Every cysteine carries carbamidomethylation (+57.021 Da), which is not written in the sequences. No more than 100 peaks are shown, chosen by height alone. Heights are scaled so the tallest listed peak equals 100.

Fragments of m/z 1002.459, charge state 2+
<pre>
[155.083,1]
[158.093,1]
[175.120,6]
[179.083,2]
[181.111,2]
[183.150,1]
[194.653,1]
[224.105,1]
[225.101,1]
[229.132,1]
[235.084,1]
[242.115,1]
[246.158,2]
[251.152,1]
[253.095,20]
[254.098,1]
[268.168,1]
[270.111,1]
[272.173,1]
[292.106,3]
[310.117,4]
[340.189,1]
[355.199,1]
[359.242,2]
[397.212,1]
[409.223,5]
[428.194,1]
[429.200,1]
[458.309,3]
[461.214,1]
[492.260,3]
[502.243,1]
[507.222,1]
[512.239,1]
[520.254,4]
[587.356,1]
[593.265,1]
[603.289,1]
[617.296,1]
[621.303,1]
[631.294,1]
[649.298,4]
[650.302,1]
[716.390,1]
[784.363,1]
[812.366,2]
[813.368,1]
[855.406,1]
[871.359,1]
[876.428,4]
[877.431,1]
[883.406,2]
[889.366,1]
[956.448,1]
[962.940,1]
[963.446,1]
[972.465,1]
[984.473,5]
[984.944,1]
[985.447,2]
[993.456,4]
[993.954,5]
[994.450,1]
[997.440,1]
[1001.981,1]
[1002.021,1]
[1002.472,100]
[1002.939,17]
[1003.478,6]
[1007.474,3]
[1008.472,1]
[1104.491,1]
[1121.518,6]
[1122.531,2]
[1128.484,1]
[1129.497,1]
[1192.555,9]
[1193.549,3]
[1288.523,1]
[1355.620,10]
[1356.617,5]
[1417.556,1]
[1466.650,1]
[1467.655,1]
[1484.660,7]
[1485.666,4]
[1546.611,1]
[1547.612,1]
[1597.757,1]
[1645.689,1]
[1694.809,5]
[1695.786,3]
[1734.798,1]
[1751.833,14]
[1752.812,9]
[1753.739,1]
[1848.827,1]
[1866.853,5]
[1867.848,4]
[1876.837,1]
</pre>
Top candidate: HDGPIEYANMCEEVIAR
Chance of being right: 0.99
Chemical formula: C84H130N24O29S2; Bond coverage: 16 of 16; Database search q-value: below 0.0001; Order taken from the database: none
Peaks accounted for: 155.083 int. GP, 158.093 y1-NH3, 175.120 y1, 225.101 a2, 229.132 y2-NH3, 235.084 b2-H2O, 246.158 y2, 253.095 b2, 254.098 b2 iso1, 268.168 int. GPI, 270.111 int. DGP, 292.106 b3-H2O, 310.117 b3, 340.189 int. PIE, 359.242 y3, 397.212 int. GPIE, 458.309 y4, 492.260 a5, 502.243 b5-H2O, 520.254 b5, 587.356 y5, 621.303 a6, 631.294 b6-H2O, 649.298 b6, 650.302 b6 iso1, 716.390 y6, 784.363 a7, 812.366 b7, 813.368 b7 iso1, 855.406 a8, 871.359 b15-NH3++, 876.428 y7, 877.431 y7 iso1, 883.406 b8, 993.456 parent-H2O++, 993.954 parent-H2O++ iso1, 994.450 parent-H2O++ iso2, 997.440 b9, 1007.474 y8, 1008.472 y8 iso1, 1104.491 y9-NH3, 1121.518 y9, 1122.531 y9 iso1, 1128.484 b10, 1129.497 b10 iso1, 1192.555 y10, 1193.549 y10 iso1, 1288.523 b11, 1355.620 y11, 1356.617 y11 iso1, 1417.556 b12, 1466.650 y12-H2O, 1467.655 y12-H2O iso1, 1484.660 y12, 1485.666 y12 iso1, 1546.611 b13, 1547.612 b13 iso1, 1597.757 y13, 1645.689 b14, 1694.809 y14, 1734.798 y15-NH3, 1751.833 y15, 1848.827 y16-H2O, 1866.853 y16, 1867.848 y16 iso1

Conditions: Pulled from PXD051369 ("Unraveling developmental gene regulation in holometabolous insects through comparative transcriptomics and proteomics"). The specimen is from Bombyx mori. Experimental condition: material: whole animal; time: egg, freshly laid (white); stage: egg. Proteolysis: trypsin. For these measurements the instrument was Orbitrap Exploris 480 and fragmentation was done by HCD.